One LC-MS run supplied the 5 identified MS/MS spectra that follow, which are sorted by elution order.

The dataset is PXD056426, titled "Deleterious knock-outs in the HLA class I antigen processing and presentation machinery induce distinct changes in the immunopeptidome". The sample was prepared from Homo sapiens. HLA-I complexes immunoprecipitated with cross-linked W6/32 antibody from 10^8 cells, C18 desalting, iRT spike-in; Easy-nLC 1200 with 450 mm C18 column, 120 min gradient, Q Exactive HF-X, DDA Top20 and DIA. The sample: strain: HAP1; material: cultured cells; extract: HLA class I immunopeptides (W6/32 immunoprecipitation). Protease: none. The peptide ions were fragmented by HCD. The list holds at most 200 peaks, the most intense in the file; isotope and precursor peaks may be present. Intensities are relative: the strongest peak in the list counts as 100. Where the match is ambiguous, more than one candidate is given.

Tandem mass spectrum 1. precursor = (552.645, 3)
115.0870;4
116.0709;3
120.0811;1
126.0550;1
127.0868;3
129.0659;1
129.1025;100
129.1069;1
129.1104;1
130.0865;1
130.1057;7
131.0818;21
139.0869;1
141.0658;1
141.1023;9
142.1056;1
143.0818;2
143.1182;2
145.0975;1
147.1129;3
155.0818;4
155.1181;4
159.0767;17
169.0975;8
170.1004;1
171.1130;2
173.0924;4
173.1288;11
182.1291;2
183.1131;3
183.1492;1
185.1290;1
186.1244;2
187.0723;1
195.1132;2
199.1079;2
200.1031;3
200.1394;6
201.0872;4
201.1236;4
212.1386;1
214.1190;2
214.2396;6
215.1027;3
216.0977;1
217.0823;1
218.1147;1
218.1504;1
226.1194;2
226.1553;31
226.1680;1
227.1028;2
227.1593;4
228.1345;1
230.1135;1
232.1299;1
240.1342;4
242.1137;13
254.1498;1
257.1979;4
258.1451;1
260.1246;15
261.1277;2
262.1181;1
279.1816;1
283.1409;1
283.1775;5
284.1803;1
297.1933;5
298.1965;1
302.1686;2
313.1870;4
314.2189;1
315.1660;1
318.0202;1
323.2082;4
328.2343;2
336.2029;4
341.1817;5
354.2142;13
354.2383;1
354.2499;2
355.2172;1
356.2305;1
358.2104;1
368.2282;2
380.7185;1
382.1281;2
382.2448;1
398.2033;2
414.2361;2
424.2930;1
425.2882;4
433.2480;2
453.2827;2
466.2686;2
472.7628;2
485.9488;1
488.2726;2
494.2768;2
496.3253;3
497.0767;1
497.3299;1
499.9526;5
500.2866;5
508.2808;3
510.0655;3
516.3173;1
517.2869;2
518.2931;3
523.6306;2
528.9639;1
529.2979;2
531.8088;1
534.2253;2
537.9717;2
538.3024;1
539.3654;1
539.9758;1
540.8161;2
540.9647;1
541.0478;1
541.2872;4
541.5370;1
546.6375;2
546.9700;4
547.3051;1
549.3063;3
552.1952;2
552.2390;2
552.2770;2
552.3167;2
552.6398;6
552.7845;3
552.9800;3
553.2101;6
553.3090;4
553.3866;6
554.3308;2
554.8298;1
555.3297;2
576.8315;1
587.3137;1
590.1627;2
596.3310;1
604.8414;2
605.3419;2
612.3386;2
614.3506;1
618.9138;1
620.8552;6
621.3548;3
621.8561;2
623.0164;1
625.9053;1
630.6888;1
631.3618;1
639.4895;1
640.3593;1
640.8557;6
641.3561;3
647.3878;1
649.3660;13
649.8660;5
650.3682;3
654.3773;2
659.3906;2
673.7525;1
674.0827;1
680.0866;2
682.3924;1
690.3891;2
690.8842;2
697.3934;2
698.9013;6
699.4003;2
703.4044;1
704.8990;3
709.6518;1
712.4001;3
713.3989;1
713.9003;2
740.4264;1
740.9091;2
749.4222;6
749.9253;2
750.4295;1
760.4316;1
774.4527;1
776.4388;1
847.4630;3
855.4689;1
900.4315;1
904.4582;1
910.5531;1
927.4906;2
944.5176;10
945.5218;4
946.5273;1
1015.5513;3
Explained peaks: 218.1147 (y2) | 518.2931 (y5) | 703.4044 (y7) | 760.4316 (y8) | 380.7185 (y8++) | 847.4630 (y9) | 944.5176 (y10) | 472.7628 (y10++) | 1015.5513 (y11) | 508.2808 (y11++) | 620.8552 (y13++) | 649.3660 (y14++) | 698.9013 (y15++) | 466.2686 (y15+++) | 749.4222 (y16++) | 499.9526 (y16+++) | 523.6306 (y17+++) | 159.0767 (b2) | 260.1246 (b3) | 712.4001 (b8) | 200.1031 (y2-H2O) | 201.0872 (y2-NH3) | 927.4906 (y10-NH3) | 612.3386 (y13-NH3++) | 640.3593 (y14-H2O++) | 640.8557 (y14-NH3++) | 690.3891 (y15-NH3++) | 740.9091 (y16-NH3++) | 141.0658 (b2-H2O) | 242.1137 (b3-H2O) | 341.1817 (b4-H2O) | 398.2033 (b5-H2O) | 131.0818 (a2) | 232.1299 (a3) | 546.6375 (p-H2O+++) | 546.9700 (p-NH3+++) | 552.6398 (p+++) | 240.1342 (int TVG-H2O) | 254.1498 (int VGP) | 258.1451 (int TVG) | 283.1775 (int GPK) | 297.1933 (int PKA) | 314.2189 (int GKK) | 328.2343 (int KKA) | 354.2142 (int GPKA) | 382.2448 (int VGPK) | 538.3024 (int PKAPSG) | 555.3297 (int PSGGKK) | 261.1277 (b3 isotope) | 284.1803 (int GPK isotope) | 298.1965 (int PKA isotope) | 355.2172 (int GPKA isotope) | 500.2866 (y16+++ isotope) | 547.3051 (p-NH3+++ isotope) | 621.3548 (y13++ isotope) | 621.8561 (y13++ 2nd isotope) | 641.3561 (y14-NH3++ isotope) | 649.8660 (y14++ isotope) | 650.3682 (y14++ 2nd isotope) | 699.4003 (y15++ isotope) | 713.3989 (b8 isotope) | 749.9253 (y16++ isotope) | 750.4295 (y16++ 2nd isotope) | 945.5218 (y10 isotope) | 946.5273 (y10 2nd isotope)
Leading candidate: SATVGPKAPSGGKKATQA
Assignment confidence: very high, 99%
Next best: n/a
Modified residues: none; Molecular formula: C70H122N22O24; Taxon: Homo sapiens

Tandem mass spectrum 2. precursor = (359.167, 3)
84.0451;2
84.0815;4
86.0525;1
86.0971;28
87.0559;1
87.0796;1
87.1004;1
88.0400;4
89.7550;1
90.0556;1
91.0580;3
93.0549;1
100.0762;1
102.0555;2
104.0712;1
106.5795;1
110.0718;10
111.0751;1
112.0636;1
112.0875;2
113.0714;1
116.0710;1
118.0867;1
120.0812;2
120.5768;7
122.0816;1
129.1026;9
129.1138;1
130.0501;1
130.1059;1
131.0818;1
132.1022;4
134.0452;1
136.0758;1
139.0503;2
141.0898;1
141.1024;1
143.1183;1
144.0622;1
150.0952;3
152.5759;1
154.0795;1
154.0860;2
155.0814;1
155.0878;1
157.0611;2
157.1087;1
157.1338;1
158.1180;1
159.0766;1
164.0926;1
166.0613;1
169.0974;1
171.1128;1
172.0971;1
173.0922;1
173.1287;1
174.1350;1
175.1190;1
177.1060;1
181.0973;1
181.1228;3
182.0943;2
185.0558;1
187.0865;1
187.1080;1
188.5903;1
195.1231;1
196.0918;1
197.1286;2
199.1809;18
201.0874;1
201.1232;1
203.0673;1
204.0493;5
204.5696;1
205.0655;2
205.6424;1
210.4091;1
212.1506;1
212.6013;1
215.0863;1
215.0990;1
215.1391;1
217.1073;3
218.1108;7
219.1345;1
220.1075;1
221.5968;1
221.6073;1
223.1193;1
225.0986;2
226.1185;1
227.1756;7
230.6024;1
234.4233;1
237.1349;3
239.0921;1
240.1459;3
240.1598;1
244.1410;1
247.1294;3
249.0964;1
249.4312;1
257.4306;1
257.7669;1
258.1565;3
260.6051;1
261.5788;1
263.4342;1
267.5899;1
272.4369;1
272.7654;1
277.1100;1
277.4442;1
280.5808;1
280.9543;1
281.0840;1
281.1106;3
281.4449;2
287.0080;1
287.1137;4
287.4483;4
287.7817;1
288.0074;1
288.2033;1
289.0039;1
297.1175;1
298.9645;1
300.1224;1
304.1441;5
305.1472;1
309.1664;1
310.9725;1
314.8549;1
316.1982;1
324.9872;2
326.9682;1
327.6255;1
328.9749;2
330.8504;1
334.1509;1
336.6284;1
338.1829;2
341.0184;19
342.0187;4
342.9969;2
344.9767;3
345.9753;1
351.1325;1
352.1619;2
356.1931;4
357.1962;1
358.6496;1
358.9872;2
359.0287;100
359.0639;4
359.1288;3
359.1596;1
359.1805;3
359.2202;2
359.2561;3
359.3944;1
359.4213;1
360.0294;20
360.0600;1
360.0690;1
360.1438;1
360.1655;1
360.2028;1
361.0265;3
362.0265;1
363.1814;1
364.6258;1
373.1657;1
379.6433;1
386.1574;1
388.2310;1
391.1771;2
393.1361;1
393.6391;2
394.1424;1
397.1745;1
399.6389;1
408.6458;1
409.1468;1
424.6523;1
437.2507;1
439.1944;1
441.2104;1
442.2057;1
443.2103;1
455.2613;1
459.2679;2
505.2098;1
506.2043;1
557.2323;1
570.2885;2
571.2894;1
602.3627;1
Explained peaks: 132.1022 (y1) | 219.1345 (y2) | 356.1931 (y3) | 455.2613 (y4) | 570.2885 (y5) | 304.1441 (b2) | 152.5759 (b2++) | 391.1771 (b3) | 196.0918 (b3++) | 506.2043 (b4) | 201.1232 (y2-H2O) | 338.1829 (y3-H2O) | 437.2507 (y4-H2O) | 240.1459 (b2-CH4SO) | 144.0622 (b2-NH3++) | 373.1657 (b3-H2O) | 187.0865 (b3-H2O++) | 442.2057 (b4-CH4SO) | 557.2323 (b5-CH4SO) | 129.1138 (a1) | 363.1814 (a3) | 352.1619 (int DVH) | 439.1944 (int DVHS) | 86.0971 (imm. L/I) | 88.0400 (imm. D) | 110.0718 (imm. H) | 112.0875 (imm. R-NH3) | 87.1004 (imm. L/I isotope) | 111.0751 (imm. H isotope) | 305.1472 (b2 isotope) | 357.1962 (y3 isotope) | 443.2103 (b4-CH4SO isotope) | 571.2894 (y5 isotope)
Leading candidate: RM(+15.99)SDDVHSL
Assignment confidence: very high, 99%
Next best: n/a
Modified residues: oxidation on M2; Molecular formula: C42H70N14O17S; Taxon: Homo sapiens

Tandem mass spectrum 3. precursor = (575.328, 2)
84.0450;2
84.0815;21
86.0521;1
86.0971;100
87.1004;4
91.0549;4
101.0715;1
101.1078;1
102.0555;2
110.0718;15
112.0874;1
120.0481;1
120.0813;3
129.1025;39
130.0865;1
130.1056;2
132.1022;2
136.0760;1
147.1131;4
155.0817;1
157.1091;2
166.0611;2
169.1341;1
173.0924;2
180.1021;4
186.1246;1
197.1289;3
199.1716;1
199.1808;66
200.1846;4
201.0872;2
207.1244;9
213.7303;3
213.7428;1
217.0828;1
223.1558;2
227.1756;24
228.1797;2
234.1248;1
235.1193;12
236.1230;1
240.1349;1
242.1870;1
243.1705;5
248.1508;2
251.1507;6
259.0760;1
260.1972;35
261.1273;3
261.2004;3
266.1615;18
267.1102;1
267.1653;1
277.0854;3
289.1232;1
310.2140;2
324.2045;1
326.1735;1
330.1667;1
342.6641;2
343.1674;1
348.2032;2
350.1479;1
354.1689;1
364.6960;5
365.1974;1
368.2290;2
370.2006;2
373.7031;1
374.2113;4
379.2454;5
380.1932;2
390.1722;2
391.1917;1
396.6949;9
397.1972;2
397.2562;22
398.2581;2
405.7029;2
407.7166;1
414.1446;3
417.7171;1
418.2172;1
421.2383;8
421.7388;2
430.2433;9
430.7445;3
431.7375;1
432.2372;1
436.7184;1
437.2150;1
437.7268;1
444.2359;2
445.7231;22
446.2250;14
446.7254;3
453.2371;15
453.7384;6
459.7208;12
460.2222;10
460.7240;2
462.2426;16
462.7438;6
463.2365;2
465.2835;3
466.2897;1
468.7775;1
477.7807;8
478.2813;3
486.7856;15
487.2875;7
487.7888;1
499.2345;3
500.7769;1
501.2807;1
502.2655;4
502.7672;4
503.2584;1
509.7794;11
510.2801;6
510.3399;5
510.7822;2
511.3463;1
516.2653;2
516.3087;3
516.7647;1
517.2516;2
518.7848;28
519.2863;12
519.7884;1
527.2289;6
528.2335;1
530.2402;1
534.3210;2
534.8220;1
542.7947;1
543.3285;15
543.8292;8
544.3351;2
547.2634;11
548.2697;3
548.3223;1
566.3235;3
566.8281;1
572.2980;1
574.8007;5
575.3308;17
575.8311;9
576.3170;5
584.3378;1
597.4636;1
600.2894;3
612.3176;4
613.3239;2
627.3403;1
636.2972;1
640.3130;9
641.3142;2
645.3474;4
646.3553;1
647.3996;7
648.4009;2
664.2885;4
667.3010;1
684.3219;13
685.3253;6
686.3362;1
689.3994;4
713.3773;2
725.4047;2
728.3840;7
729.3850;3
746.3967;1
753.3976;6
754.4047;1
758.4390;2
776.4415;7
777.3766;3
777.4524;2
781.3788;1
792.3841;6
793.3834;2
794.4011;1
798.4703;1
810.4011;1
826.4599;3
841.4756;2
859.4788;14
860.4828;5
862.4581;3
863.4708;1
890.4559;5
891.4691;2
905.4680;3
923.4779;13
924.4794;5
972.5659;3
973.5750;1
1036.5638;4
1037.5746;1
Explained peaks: 132.1022 (y1) | 260.1972 (y2) | 397.2562 (y3) | 510.3399 (y4) | 647.3996 (y5) | 324.2045 (y5++) | 776.4415 (y6) | 923.4779 (y7) | 462.2426 (y7++) | 1036.5638 (y8) | 518.7848 (y8++) | 227.1756 (b2) | 374.2113 (b3) | 503.2584 (b4) | 640.3130 (b5) | 753.3976 (b6) | 890.4559 (b7) | 509.7794 (b8++) | 242.1870 (y2-H2O) | 243.1705 (y2-NH3) | 379.2454 (y3-H2O) | 758.4390 (y6-H2O) | 859.4788 (y7-CH4SO) | 905.4680 (y7-H2O) | 430.2433 (y7-CH4SO++) | 453.2371 (y7-H2O++) | 972.5659 (y8-CH4SO) | 486.7856 (y8-CH4SO++) | 310.2140 (b3-CH4SO) | 576.3170 (b5-CH4SO) | 689.3994 (b6-CH4SO) | 826.4599 (b7-CH4SO) | 500.7769 (b8-H2O++) | 199.1808 (a2) | 612.3176 (a5) | 725.4047 (a6) | 862.4581 (a7) | 543.3285 (p-CH4SO++) | 566.3235 (p-H2O++) | 575.3308 (p++) | 223.1558 (int HI-CO) | 251.1507 (int HI) | 259.0760 (int M(+15.99)E-H2O) | 261.1273 (int LM(+15.99)) | 266.1615 (int HK) | 267.1102 (int EH) | 277.0854 (int M(+15.99)E) | 380.1932 (int EHI) | 390.1722 (int LM(+15.99)E) | 414.1446 (int M(+15.99)EH) | 516.3087 (int HIHK) | 517.2516 (int EHIH) | 527.2289 (int LM(+15.99)EH) | 84.0450 (imm. E-H2O) | 84.0815 (imm. K-NH3) | 86.0971 (imm. L/I) | 101.1078 (imm. K) | 102.0555 (imm. E) | 110.0718 (imm. H) | 87.1004 (imm. L/I isotope) | 200.1846 (a2 isotope) | 228.1797 (b2 isotope) | 261.2004 (y2 isotope) | 267.1653 (int HK isotope) | 398.2581 (y3 isotope) | 430.7445 (y7-CH4SO++ isotope) | 453.7384 (y7-H2O++ isotope) | 462.7438 (y7++ isotope) | 487.2875 (y8-CH4SO++ isotope) | 487.7888 (y8-CH4SO++ 2nd isotope) | 501.2807 (b8-H2O++ isotope) | 510.2801 (b8++ isotope) | 510.7822 (b8++ 2nd isotope) | 511.3463 (y4 isotope) | 519.2863 (y8++ isotope) | 519.7884 (y8++ 2nd isotope) | 528.2335 (int LM(+15.99)EH isotope) | 543.8292 (p-CH4SO++ isotope) | 544.3351 (p-CH4SO++ 2nd isotope) | 566.8281 (p-H2O++ isotope) | 575.8311 (p++ isotope) | 613.3239 (a5 isotope) | 641.3142 (b5 isotope) | 648.4009 (y5 isotope) | 754.4047 (b6 isotope) | 860.4828 (y7-CH4SO isotope) | 924.4794 (y7 isotope) | 973.5750 (y8-CH4SO isotope) | 1037.5746 (y8 isotope)
Leading candidate: ILM(+15.99)EHIHKL
Assignment confidence: very high, 99%
Next best: n/a
Modified residues: oxidation on M3; Molecular formula: C52H88N14O13S; Taxon: Homo sapiens

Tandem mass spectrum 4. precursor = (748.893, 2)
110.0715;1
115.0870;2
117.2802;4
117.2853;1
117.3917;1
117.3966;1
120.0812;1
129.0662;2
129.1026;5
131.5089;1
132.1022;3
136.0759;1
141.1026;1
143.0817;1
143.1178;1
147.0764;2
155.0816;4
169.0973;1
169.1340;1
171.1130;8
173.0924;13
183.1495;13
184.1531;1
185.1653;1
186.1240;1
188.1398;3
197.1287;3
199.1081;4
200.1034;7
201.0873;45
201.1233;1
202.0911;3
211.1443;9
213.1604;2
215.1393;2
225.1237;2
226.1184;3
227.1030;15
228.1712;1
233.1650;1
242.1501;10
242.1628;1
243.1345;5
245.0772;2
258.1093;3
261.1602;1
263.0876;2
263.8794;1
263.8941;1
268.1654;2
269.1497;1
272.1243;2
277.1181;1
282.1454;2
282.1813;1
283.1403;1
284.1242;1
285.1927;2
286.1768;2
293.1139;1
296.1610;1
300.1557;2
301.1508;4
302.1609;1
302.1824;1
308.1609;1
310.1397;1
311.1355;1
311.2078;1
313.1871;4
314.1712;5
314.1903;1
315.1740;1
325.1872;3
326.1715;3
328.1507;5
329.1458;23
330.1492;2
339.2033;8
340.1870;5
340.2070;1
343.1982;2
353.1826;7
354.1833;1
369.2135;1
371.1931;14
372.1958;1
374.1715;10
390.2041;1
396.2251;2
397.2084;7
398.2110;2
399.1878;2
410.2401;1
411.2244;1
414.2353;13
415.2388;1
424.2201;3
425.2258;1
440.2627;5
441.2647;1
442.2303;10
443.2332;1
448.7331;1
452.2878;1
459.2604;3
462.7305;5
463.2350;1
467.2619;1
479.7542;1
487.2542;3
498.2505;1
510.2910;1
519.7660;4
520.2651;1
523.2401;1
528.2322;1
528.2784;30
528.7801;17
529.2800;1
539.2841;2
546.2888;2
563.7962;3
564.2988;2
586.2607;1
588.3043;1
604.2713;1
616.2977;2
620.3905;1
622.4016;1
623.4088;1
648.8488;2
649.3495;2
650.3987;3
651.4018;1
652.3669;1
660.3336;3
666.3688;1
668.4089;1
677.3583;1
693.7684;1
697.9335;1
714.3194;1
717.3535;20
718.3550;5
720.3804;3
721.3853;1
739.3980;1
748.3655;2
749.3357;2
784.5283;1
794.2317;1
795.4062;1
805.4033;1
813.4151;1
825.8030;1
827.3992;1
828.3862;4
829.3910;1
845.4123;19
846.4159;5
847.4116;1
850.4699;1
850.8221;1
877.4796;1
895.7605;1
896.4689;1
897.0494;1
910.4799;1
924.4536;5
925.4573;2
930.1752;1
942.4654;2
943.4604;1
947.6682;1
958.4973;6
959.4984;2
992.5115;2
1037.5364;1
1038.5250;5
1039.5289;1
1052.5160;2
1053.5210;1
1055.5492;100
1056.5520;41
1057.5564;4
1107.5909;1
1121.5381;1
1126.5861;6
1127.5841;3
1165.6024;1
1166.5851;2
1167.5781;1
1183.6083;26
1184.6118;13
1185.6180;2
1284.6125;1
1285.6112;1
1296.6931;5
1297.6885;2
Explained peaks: 132.1022 (y1) | 546.2888 (y4) | 660.3336 (y5) | 717.3535 (y6) | 845.4123 (y7) | 958.4973 (y8) | 479.7542 (y8++) | 1055.5492 (y9) | 528.2784 (y9++) | 1126.5861 (y10) | 563.7962 (y10++) | 1183.6083 (y11) | 1296.6931 (y12) | 648.8488 (y12++) | 201.0873 (b2) | 314.1712 (b3) | 371.1931 (b4) | 442.2303 (b5) | 539.2841 (b6) | 652.3669 (b7) | 1107.5909 (b11) | 243.1345 (y2-H2O) | 827.3992 (y7-H2O) | 828.3862 (y7-NH3) | 1037.5364 (y9-H2O) | 1038.5250 (y9-NH3) | 519.7660 (y9-NH3++) | 1165.6024 (y11-H2O) | 1166.5851 (y11-NH3) | 296.1610 (b3-H2O) | 353.1826 (b4-H2O) | 424.2201 (b5-H2O) | 173.0924 (a2) | 286.1768 (a3) | 343.1982 (a4) | 414.2353 (a5) | 129.0662 (int GA) | 141.1026 (int AP-CO) | 143.1178 (int IG-CO) | 169.0973 (int AP) | 171.1130 (int IG) | 183.1495 (int PI-CO) | 211.1443 (int PI) | 226.1184 (int GAP) | 242.1501 (int IQ) | 282.1454 (int EIG-H2O) | 282.1813 (int API) | 300.1557 (int EIG) | 339.2033 (int PIQ) | 396.2251 (int PIQG) | 410.2401 (int APIQ) | 666.3688 (int PIQGNR) | 184.1531 (int PI-CO isotope) | 202.0911 (b2 isotope) | 315.1740 (b3 isotope) | 340.2070 (int PIQ isotope) | 354.1833 (b4-H2O isotope) | 372.1958 (b4 isotope) | 415.2388 (a5 isotope) | 425.2258 (b5-H2O isotope) | 443.2332 (b5 isotope) | 520.2651 (y9-NH3++ isotope) | 528.7801 (y9++ isotope) | 529.2800 (y9++ 2nd isotope) | 564.2988 (y10++ isotope) | 649.3495 (y12++ isotope) | 718.3550 (y6 isotope) | 829.3910 (y7-NH3 isotope) | 846.4159 (y7 isotope) | 847.4116 (y7 2nd isotope) | 959.4984 (y8 isotope) | 1039.5289 (y9-NH3 isotope) | 1056.5520 (y9 isotope) | 1057.5564 (y9 2nd isotope) | 1127.5841 (y10 isotope) | 1167.5781 (y11-NH3 isotope) | 1184.6118 (y11 isotope) | 1185.6180 (y11 2nd isotope) | 1297.6885 (y12 isotope)
Leading candidate: AEIGAPIQGNREEL
Assignment confidence: very high, 99%
Next best: n/a
Modified residues: none; Molecular formula: C63H105N19O23; Taxon: Homo sapiens

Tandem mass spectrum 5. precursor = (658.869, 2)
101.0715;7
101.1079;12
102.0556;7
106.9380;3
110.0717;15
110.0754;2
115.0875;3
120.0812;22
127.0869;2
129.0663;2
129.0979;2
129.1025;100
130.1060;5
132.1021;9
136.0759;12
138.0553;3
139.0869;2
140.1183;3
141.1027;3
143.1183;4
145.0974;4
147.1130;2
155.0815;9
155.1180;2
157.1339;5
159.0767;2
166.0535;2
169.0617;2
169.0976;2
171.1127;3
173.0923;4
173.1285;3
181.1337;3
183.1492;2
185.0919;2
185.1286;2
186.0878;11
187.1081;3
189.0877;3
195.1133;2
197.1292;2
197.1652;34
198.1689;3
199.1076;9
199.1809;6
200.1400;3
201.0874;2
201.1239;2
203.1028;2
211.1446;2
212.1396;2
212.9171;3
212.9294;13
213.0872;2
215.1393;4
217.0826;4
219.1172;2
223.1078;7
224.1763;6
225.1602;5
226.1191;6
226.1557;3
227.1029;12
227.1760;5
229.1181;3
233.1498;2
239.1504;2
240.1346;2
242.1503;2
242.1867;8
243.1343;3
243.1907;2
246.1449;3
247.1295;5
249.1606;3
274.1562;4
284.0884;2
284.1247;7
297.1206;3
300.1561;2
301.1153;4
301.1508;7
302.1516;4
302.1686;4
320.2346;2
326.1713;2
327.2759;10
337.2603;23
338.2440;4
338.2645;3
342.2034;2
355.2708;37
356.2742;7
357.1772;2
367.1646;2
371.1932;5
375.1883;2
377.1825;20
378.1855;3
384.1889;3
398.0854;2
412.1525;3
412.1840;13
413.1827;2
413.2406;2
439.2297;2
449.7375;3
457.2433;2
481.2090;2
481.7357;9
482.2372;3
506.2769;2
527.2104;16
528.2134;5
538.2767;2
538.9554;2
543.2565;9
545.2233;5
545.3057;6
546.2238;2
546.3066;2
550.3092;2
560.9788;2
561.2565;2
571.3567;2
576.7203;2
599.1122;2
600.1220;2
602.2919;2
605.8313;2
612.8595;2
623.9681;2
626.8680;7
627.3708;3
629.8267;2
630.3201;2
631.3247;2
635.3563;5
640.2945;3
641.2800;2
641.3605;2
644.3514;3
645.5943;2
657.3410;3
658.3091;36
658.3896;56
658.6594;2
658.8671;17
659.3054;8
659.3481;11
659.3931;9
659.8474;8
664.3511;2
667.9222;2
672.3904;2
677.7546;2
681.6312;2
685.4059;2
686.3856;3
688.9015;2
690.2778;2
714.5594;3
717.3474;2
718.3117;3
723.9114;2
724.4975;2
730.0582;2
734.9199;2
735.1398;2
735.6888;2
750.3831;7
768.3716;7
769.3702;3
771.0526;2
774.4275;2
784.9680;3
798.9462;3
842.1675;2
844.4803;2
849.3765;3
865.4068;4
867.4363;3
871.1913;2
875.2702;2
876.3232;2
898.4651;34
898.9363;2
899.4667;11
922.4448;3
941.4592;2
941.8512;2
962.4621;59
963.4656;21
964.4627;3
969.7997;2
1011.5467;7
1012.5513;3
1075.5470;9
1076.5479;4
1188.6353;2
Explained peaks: 132.1021 (y1) | 635.3563 (y5) | 750.3831 (y6) | 865.4068 (y7) | 962.4621 (y8) | 481.7357 (y8++) | 1075.5470 (y9) | 538.2767 (y9++) | 1188.6353 (y10) | 242.1867 (b2) | 355.2708 (b3) | 571.3567 (y5-CH4SO) | 686.3856 (y6-CH4SO) | 898.4651 (y8-CH4SO) | 449.7375 (y8-CH4SO++) | 1011.5467 (y9-CH4SO) | 506.2769 (y9-CH4SO++) | 224.1763 (b2-H2O) | 225.1602 (b2-NH3) | 337.2603 (b3-H2O) | 338.2440 (b3-NH3) | 101.1079 (a1) | 327.2759 (a3) | 626.8680 (p-CH4SO++) | 658.8671 (p++) | 326.1713 (int IPD) | 243.1907 (b2 isotope) | 338.2645 (b3-H2O isotope) | 356.2742 (b3 isotope) | 482.2372 (y8++ isotope) | 627.3708 (p-CH4SO++ isotope) | 899.4667 (y8-CH4SO isotope) | 963.4656 (y8 isotope) | 964.4627 (y8 2nd isotope) | 1012.5513 (y9-CH4SO isotope) | 1076.5479 (y9 isotope)
Leading candidate: KLIPDDVM(+15.99)TRL
Assignment confidence: very high, 99%
Next best: n/a
Modified residues: oxidation on M8; Molecular formula: C57H101N15O18S; Taxon: Homo sapiens